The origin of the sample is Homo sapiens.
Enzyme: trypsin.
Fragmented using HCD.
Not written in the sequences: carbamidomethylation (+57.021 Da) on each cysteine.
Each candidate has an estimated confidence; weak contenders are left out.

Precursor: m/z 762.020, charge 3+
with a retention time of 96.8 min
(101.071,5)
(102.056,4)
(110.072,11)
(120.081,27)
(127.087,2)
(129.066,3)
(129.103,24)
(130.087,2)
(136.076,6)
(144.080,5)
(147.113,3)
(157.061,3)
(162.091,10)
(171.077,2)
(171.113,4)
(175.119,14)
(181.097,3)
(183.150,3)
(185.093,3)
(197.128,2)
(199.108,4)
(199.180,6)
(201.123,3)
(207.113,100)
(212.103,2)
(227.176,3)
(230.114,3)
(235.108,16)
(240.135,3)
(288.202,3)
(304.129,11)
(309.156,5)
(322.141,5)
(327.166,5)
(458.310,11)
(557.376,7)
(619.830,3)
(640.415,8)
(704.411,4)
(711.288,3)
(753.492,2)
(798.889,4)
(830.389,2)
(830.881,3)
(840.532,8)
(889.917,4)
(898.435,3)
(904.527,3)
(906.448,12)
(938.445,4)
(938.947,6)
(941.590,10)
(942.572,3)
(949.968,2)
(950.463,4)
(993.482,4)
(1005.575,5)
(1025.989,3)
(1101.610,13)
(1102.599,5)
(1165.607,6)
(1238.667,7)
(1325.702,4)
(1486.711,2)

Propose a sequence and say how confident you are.
SFSSPTQCSHCTSLM[+15.9949]VGLIR (confident)

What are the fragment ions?
y1 = 175.12 | y2 = 288.20 | y4 = 458.31 | y5 = 557.38 | y6 = 704.41 | y8 = 904.53 | y9 = 1005.58 | y10 = 1165.61 | y15^2+ = 889.92 | y16^2+ = 938.45 | b2 = 235.11 | b3 = 322.14 | y6-64 = 640.42 | y7-64 = 753.49 | y8-64 = 840.53 | y10-64 = 1101.61 | y11-64 = 1238.67 | y12-64 = 1325.70 | y14-18^2+ = 830.39 | y14-17^2+ = 830.88 | y16-64^2+ = 906.45 | b3-18 = 304.13 | a2 = 207.11 | int GL = 171.11 | int PT-18 = 181.10 | int SP = 185.09 | int PT = 199.11 | int LI-28 = 199.18 | int SL = 201.12 | int TQ-18 = 212.10 | int LI = 227.18 | int TQ = 230.11 | int PTQ-18 = 309.16 | int PTQ = 327.17 | int PTQCSH = 711.29 | Imm-Q = 101.07 | Imm-H = 110.07 | Imm-F = 120.08 | y16^2+ isotope = 938.95

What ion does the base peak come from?
m/z 207.113 is identified as a2, representing the first 2 residues (SF), charge 1+, minus CO.